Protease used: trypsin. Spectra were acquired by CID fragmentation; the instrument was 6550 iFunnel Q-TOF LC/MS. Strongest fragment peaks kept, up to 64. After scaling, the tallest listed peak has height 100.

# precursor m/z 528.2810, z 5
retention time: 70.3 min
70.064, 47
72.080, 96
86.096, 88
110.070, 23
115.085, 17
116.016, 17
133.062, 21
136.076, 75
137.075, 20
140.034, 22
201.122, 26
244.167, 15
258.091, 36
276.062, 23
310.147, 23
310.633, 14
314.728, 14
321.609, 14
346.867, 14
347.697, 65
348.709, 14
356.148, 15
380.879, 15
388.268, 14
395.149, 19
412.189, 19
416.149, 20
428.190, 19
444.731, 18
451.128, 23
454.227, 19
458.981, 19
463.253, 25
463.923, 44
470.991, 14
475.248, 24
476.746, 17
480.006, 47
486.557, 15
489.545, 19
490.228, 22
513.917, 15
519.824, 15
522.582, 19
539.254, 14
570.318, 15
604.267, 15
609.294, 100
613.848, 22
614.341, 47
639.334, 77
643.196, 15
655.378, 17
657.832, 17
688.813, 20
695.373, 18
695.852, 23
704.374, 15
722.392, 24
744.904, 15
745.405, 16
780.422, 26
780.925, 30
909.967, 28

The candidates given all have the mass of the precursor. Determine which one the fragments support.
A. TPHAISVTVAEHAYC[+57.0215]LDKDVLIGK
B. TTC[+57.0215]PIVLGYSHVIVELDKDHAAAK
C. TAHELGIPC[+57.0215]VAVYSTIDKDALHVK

Candidate C, TAHELGIPC[+57.0215]VAVYSTIDKDALHVK. Tally of matched b and y ions: 1 for A, 0 for B and 14 for C.

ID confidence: confident
Explained peaks:
| m/z | ion |
|---|---|
| 70.064 | imm. P |
| 72.080 | imm. V |
| 86.096 | imm. L/I |
| 110.070 | imm. H |
| 136.076 | imm. Y |
| 258.091 | int(PC[+57.0215]) |
| 310.147 | b(3) |
| 346.867 | y(9)+++ |
| 463.253 | y(8)++ |
| 463.923 | y(12)+++ |
| 490.228 | b(9)++ |
| 570.318 | y(10)++ |
| 609.294 | b(6) |
| 613.848 | y(11)++ |
| 639.334 | y(17)+++ |
| 695.373 | y(12)++ |
| 704.374 | b(7)-H2O |
| 722.392 | b(7) |
| 744.904 | y(13)++ |
| 745.405 | y(13)++ isotope |
| 780.422 | y(14)++ |
| 780.925 | y(14)++ isotope |
| 909.967 | y(16)++ |